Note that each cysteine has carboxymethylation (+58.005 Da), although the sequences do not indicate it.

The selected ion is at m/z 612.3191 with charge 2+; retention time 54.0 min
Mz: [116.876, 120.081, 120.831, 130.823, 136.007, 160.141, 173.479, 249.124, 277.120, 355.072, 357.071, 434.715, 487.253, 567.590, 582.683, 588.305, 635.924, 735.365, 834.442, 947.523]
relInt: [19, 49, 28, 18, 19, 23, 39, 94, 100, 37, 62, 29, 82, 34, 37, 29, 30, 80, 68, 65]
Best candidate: FELVFTPEGGK, probability 0.99
Elemental formula: C58H86N12O17
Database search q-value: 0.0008
Protein match: Isocitrate dehydrogenase [NADP] (MEDL_67662, A0A8S3VHW6)
Protein positions: 190-200
Taxon: Mytilus edulis
Labelled peaks:
- b2, 277.120
- a2, 249.124
- y5, 487.253
- y7, 735.365
- b7, 834.442
- y9, 947.523
- Imm-F, 120.081
- y6, 588.305

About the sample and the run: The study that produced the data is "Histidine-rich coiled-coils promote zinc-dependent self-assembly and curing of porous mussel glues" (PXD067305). Source species: Mytilus edulis. Digest: trypsin. The mass spectrometer used for acquisition was Orbitrap Fusion.